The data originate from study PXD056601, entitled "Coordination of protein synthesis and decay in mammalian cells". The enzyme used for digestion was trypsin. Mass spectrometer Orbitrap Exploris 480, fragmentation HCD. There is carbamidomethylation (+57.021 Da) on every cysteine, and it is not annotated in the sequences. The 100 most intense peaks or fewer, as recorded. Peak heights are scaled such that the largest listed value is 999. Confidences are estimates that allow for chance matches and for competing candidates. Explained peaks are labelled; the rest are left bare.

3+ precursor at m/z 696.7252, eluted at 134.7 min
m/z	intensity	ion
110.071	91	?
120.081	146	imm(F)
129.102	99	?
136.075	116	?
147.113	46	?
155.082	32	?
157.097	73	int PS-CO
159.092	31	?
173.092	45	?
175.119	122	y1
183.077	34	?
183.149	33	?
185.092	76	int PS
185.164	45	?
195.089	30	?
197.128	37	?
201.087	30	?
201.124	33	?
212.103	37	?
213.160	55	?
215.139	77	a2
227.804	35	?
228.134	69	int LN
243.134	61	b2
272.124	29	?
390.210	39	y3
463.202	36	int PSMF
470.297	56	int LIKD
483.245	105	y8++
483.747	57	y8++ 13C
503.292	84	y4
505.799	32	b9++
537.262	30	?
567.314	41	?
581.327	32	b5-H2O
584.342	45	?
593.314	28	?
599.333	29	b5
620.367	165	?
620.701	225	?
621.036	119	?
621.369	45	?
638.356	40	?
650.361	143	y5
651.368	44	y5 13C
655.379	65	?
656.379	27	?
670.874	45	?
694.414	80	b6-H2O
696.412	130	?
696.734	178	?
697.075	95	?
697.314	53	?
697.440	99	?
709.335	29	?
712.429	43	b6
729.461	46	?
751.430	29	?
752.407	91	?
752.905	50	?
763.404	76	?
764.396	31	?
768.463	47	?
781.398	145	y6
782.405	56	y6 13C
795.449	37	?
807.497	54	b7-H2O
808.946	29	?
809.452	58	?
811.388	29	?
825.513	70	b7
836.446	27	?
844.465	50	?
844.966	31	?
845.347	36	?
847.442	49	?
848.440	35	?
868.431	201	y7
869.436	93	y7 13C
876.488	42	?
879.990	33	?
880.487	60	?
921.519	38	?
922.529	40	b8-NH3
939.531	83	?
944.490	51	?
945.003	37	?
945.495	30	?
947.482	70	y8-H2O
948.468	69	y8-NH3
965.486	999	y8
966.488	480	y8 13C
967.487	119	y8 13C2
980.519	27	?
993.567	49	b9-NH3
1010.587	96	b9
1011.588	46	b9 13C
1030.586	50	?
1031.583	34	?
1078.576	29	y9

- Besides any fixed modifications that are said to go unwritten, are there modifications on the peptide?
  No, none to report.

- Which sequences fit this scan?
  ELIKDLLNALPSMFINTR
Confidence: fairly confident
Lower-ranked matches: none in contention

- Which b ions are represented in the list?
  b2, b5, b6, b7 and b9.